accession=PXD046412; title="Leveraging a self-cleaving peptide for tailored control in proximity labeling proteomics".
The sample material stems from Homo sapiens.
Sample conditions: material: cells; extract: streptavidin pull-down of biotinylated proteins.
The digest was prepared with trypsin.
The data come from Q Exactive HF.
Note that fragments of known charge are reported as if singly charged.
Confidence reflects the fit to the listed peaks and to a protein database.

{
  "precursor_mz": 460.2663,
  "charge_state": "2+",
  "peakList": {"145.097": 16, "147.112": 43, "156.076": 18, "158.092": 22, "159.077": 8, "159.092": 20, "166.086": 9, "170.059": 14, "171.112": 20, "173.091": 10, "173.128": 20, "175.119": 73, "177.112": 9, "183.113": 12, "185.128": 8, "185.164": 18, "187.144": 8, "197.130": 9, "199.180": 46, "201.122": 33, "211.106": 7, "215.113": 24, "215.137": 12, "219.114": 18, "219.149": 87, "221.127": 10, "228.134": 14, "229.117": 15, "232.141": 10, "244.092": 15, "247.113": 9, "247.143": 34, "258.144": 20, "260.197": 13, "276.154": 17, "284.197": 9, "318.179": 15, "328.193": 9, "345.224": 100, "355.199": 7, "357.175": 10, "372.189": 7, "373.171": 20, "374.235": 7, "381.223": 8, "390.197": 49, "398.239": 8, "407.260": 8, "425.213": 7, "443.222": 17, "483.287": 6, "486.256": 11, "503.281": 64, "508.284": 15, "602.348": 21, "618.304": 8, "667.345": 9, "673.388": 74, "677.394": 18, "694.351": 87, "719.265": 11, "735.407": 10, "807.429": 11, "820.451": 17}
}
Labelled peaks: 147.112: y1; 219.149: a2; 247.143: b2; 258.144: y2-H2O; 276.154: y2; 284.197: int(AVL); 318.179: b3; 328.193: y6-H2O^2+; 357.175: int(LNE); 372.189: y3-H2O; 373.171: y3-NH3; 390.197: y3; 398.239: int(AVLN); 486.256: y4-NH3; 503.281: y4; 602.348: y5; 673.388: y6; 820.451: y7
Candidates:
* VFAVLNEK 0.99
Precursor mass error: +0.6 ppm
Bond coverage: 7 of 7
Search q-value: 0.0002
Source protein: Thyroid receptor-interacting protein 11 (TRIP11, Q15643)
Taxon: Homo sapiens
Measured neutral mass: 918.518 Da